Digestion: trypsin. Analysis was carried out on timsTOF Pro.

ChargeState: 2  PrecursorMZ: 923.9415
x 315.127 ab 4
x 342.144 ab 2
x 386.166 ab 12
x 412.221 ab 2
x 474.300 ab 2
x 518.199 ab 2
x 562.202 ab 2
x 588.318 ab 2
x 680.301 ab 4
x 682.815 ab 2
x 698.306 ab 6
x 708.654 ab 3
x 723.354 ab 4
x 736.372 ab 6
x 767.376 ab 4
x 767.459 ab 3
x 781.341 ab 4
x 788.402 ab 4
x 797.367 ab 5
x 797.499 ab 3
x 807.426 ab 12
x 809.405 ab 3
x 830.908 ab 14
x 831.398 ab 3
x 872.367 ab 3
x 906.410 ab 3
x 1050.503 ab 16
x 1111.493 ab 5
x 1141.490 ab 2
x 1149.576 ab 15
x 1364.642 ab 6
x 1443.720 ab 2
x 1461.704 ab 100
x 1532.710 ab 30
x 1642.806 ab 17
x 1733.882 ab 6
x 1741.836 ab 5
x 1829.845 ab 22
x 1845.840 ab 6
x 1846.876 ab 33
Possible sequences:
  DAQAPSQVQDAFDDVIK (99%)
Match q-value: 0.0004
Observed mass: 1845.868 Da
Matched peaks:
b3	315.127
b4	386.166
y4	474.300
b7-H2O	680.301
b7	698.306
y6	736.372
b8	797.367
y7	807.426
y15²⁺	830.908
y9	1050.503
b11	1111.493
y10	1149.576
y12	1364.642
y13-H2O	1443.720
y13	1461.704
y15-H2O	1642.806
parent	1846.876